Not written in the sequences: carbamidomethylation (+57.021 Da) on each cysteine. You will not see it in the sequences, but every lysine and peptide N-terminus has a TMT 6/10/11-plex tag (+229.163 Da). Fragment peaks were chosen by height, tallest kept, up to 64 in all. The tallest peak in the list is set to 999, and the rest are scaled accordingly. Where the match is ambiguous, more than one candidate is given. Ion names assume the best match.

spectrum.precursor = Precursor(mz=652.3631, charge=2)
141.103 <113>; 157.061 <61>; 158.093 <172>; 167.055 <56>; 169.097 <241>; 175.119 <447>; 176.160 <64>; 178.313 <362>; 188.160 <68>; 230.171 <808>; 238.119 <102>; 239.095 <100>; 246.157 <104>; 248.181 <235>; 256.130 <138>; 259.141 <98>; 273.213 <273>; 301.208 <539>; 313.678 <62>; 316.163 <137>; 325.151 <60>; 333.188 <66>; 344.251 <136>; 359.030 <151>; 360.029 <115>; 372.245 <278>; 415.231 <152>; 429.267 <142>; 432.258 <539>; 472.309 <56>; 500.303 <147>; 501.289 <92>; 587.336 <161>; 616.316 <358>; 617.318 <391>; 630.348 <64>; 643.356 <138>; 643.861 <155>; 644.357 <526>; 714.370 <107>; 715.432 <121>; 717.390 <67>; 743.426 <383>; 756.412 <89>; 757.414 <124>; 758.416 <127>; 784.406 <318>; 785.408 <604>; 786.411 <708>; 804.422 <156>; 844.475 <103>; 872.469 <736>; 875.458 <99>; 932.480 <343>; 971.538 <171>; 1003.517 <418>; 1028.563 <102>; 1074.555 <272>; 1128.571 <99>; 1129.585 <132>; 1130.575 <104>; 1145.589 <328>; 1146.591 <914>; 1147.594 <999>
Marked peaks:
* 175.119 = y1
* 333.188 = y3
* 432.258 = y4
* 717.390 = y7
* 804.422 = y8
* 875.458 = y9
* 932.480 = y10
* 1003.517 = y11
* 301.208 = b1
* 372.245 = b2
* 429.267 = b3
* 500.303 = b4
* 587.336 = b5
* 644.357 = b6
* 743.426 = b7
* 872.469 = b8
* 971.538 = b9
* 1028.563 = b10
* 158.093 = y1-NH3
* 259.141 = y2-NH3
* 316.163 = y3-NH3
* 415.231 = y4-NH3
* 786.411 = y8-H2O
* 273.213 = a1
* 344.251 = a2
* 472.309 = a4
* 715.432 = a7
* 844.475 = a8
* 643.356 = precursor-H2O²⁺
* 230.171 = tag ion
* 643.861 = precursor-H2O²⁺ iso1
Candidates:
1) AAGASGVEVGTR, 99%
PTMs: only the fixed ones
Chemical formula: C51[13C]4H95N16[15N]O19
Theoretical neutral mass: 1302.7095 Da
Error: +1.7 ppm
Share of listed intensity explained: 54%
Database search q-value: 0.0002
Observed mass: 1302.712 Da
Order not fixed by the main ion series: none

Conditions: The biological material was derived from Arabidopsis thaliana. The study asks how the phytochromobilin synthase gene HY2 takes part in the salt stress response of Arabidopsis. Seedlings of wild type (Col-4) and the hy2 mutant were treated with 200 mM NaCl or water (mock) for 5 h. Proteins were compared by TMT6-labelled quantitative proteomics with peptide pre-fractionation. Recorded for this sample: strain: Col-4; material: seedlings; genotype: wild type; medium: half-strength Murashige and Skoog, 1% sucrose, agar; fraction: 5. Proteins were cut into peptides with trypsin. Recorded with HCD fragmentation (instrument: Orbitrap Fusion Lumos).